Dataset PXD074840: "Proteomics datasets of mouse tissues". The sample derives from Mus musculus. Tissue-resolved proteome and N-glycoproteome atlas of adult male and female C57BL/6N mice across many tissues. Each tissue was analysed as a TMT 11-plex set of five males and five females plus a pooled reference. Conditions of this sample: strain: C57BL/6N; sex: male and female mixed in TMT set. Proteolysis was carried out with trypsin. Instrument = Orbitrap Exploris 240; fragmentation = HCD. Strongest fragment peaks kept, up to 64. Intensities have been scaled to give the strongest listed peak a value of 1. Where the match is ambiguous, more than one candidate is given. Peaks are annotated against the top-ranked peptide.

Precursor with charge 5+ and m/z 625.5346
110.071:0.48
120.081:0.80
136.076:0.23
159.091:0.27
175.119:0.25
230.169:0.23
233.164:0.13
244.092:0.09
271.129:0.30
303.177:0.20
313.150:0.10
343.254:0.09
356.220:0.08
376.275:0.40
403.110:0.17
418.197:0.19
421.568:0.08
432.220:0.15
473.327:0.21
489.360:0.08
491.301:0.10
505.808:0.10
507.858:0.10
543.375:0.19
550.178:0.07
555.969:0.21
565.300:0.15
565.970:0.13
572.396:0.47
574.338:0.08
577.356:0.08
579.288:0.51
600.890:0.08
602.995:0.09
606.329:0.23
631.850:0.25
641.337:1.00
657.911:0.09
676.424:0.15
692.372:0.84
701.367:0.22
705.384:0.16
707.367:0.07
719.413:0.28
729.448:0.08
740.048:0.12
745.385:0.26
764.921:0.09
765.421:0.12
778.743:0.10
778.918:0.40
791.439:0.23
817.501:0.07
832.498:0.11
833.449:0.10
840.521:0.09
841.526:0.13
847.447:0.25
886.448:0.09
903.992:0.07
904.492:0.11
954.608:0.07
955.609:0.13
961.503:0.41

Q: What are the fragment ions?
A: 175.119 = y1+; 303.177 = y2+; 432.220 = y3+; 579.288 = y4+; 692.372 = y5+; 791.439 = y6+; 505.808 = b4++; 574.338 = b5++; 631.850 = b6++; 421.568 = b6+++; 705.384 = b7++; 778.918 = b8++; 847.447 = b9++; 565.300 = b9+++; 903.992 = b10++; 602.995 = b10+++; 961.503 = b11++; 641.337 = b11+++; 707.367 = b13+++; 745.385 = b14+++; 313.150 = internal-PTN; 110.071 = imm(H); 120.081 = imm(F); 230.169 = intact tag; 904.492 = b10++ 13C

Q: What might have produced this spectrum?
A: {"[+229.1629]-FFK[+229.1629]EHDFFHLDPTNVVLFEQR": "99%"}